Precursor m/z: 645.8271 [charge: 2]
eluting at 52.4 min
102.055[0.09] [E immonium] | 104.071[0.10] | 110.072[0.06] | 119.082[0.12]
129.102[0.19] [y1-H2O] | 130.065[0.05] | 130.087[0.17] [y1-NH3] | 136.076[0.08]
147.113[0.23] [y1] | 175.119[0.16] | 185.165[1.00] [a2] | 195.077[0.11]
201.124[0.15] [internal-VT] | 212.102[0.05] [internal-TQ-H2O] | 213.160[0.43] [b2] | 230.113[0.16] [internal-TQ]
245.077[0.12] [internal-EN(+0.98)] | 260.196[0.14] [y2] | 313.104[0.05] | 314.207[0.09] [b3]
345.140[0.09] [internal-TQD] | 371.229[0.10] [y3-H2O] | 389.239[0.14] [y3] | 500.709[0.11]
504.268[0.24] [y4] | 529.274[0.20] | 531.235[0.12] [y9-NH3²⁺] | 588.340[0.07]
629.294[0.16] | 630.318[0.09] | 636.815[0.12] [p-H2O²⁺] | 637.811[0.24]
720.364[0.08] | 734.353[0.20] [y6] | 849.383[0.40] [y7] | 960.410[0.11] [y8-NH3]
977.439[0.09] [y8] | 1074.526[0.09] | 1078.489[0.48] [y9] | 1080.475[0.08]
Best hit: LVTQDTEN(+0.98)ELK
Estimated probability: 0.99
Chemical formula: C54H91N13O23
Monoisotopic mass: 1289.6351 Da
Precursor error: +3.5 ppm
Explained intensity: 73%
Measured neutral mass: 1289.640 Da

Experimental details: The sample derives from Homo sapiens. Sample details: method: Q Exactive, LC-MS/MS. The peptides come from proteins digested with trypsin. Fragmented using HCD.